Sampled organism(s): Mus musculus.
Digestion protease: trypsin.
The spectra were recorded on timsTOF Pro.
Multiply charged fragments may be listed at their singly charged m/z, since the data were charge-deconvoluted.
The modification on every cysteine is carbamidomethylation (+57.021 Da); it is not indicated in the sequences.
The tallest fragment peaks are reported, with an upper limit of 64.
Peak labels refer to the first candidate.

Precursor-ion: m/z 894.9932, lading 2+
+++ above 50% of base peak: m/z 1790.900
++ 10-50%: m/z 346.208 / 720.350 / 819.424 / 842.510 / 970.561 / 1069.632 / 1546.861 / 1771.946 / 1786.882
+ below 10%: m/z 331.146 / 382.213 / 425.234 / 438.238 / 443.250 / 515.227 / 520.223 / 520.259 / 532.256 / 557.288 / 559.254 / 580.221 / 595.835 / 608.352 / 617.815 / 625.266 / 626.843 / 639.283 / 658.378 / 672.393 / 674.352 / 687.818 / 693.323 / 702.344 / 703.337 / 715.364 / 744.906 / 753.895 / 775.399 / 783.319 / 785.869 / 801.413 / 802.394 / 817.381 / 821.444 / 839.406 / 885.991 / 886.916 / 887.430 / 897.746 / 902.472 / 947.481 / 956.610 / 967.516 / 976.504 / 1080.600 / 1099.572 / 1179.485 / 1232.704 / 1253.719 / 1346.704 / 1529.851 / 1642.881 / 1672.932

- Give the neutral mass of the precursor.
  1787.972 Da, which is the difference m/z − 1.00728 multiplied by 2.

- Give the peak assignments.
  y3 346.21
y6 672.39
y8 842.51
y9 970.56
y10 1069.63
y11 1232.70
y13 1546.86
b3 443.25
b4 557.29
b5 720.35
b6 819.42
b7 947.48
b14 1642.88
y13-NH3 1529.85
b3-H2O 425.23
b5-H2O 702.34
b5-NH3 703.34
b6-H2O 801.41
b6-NH3 802.39
b9-H2O 1099.57
p-H2O^2 885.99

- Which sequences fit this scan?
  1. EIK[Lactyl]NYVQGINLVQAK (prob. 0.90)

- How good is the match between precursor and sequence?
  Referenced to the computed m/z of 894.9964, the error is -3.5 ppm.

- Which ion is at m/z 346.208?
  You are looking at y3 at m/z 346.208, which corresponds to the last 3 residues (QAK), charge 1+.

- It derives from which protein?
  Large ribosomal subunit protein bL12m (Mrpl12, Q9DB15), residues 151 to 165.

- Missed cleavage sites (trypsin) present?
  It has none.